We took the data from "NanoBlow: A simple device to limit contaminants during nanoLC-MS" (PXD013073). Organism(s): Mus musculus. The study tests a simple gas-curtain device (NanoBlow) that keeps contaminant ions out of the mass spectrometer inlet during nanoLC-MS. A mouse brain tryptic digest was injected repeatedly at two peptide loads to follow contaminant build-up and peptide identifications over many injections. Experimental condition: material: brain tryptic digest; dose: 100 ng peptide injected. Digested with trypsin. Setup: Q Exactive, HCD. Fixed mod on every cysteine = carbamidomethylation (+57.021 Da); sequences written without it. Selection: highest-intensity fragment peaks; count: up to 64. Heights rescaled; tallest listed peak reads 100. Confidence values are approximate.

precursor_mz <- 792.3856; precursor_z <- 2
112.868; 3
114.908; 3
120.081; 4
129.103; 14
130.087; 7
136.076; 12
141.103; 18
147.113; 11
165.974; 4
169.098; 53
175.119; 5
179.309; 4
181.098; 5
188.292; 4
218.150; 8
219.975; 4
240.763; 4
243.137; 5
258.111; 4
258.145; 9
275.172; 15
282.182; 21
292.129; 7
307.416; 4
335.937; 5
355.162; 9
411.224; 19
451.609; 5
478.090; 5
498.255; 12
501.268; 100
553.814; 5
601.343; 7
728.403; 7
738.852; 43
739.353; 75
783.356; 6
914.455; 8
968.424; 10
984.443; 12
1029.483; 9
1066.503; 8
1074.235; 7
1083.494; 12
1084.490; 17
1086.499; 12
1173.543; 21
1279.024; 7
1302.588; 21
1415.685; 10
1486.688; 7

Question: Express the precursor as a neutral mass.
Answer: 1582.757 Da, the result of (m/z minus 1.00728) times 2.

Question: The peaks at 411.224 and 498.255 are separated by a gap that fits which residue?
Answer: Gap of 87.031 observed, consistent with residue mass 87.032 for serine (S).

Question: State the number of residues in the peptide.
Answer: 15 residues.

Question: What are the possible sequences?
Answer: PALESGDGEQVPEQK
Probability: 99%
Alternative assignments: none close

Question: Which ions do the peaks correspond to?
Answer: 147.113 y1, 275.172 y2, 501.268 y4, 728.403 y6, 914.455 y8, 1029.483 y9, 1086.499 y10, 1173.543 y11, 1302.588 y12, 1415.685 y13, 1486.688 y14, 169.098 b2, 282.182 b3, 411.224 b4, 498.255 b5, 984.443 b10, 1083.494 b11, 129.103 y1-H2O, 130.087 y1-NH3, 258.145 y2-NH3, 141.103 a2, 243.137 LE internal, 258.111 EQ internal, 355.162 PEQ internal

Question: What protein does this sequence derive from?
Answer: Ubiquitin carboxyl-terminal hydrolase 5 (Usp5, P56399), residues 392 to 406.